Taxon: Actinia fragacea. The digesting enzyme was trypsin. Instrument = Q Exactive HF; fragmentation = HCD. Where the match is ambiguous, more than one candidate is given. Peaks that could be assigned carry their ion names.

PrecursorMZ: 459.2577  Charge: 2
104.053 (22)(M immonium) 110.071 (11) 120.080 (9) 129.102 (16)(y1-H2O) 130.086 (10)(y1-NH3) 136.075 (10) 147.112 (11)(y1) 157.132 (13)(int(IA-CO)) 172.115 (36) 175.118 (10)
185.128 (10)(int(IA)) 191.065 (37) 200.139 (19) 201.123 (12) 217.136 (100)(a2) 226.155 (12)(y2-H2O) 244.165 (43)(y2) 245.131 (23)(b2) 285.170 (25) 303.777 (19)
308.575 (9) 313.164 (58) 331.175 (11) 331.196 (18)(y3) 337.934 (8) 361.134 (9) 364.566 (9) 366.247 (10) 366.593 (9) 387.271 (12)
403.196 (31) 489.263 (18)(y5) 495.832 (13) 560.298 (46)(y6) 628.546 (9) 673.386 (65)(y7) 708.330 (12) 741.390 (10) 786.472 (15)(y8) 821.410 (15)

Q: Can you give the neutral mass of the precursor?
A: Mass (neutral) 916.501 Da, computed as (m/z − 1.00728) × 2.

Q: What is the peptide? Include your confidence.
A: MIIASASPK
Match confidence: almost certain
Other contenders: nothing close

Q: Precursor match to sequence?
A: Theoretical m/z 459.2599; mass error -4.7 ppm.

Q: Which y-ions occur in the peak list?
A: y1, y2, y3, y5, y6, y7 and y8.